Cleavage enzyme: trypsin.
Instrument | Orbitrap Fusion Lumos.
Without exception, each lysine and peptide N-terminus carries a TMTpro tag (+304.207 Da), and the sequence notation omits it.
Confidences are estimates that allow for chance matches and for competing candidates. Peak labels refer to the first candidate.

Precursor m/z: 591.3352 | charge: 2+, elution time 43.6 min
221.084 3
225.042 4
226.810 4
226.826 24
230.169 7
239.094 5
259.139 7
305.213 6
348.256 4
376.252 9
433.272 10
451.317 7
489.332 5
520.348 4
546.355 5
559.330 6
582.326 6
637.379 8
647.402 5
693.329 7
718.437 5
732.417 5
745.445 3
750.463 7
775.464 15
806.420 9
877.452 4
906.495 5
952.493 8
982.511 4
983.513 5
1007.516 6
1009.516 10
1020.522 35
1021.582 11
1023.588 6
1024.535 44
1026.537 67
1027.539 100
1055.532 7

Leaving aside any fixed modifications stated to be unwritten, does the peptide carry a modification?
Negative.

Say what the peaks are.
mz,ion
693.329,y7
806.420,y8 +I
376.252,b1 +A
489.332,b2 +I
647.402,b4 +TG
718.437,b5 +A
775.464,b6 +G
906.495,b7 +M
259.139,y2-NH3
348.256,a1
582.326,precursor-H2O++
305.213,intact tag

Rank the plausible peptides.
* AITGAGMTR: high, 99%